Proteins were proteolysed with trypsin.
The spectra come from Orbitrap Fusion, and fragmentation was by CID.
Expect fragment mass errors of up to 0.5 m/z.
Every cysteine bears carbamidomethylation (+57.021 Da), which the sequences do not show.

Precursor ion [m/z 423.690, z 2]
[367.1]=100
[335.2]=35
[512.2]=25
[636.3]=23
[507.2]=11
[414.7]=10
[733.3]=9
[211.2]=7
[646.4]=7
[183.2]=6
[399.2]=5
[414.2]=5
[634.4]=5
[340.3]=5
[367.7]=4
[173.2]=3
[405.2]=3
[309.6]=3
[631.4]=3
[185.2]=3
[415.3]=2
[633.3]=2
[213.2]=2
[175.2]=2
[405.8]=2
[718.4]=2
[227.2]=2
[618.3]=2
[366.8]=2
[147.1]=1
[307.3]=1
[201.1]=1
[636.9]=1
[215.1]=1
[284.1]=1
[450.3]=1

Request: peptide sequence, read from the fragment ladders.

The precursor is at m/z 423.690, its charge is 2+, and its neutral mass is 845.365 Da.

y ions in order from the C-terminus, measured from water plus a proton (19.018):
y1 175.2: +156.2 = R
y2 335.2: +160.0 = C(+57.02)
y4 507.2: +172.0 = a gap (could be A + T, or D + G, in either order)
y5 636.3: +129.1 = E
y6 733.3: +97.0 = P
Subtracting the last y ion from MH+: 113.1 = L/I

From a start of one proton (1.007), the b ions read from the N-terminal end:
b2 211.2: +210.2 = a gap (could be L/I + P, in either order)
b3 340.3: +129.1 = E
b5 512.2: +171.9 = a gap (could be A + T, or D + G, in either order)
Subtract the last b ion from the whole peptide (MH+, less water): 316.2 = a gap (could be C(+57.02) + R, in either order)

Reading, N- to C-terminus: LPE[171.9 Da]CR (unresolved stretches are given as masses). Leu and Ile weigh the same, so both are written L.

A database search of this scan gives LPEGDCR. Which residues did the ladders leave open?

GD weighs 172.048, for the gap of 171.9.
Total: 845.370 Da calculated, 845.365 Da from the precursor.

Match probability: 99%
Marked peaks: y1 = 175.2 | a2 = 183.2 | b2 = 211.2 | y5-H2O(2+) = 309.6 | y2 = 335.2 | b3 = 340.3 | y6(2+) = 367.1 | precursor-H2O(2+) = 414.7 | y4 = 507.2 | b5 = 512.2 | y5 = 636.3 | y6 = 733.3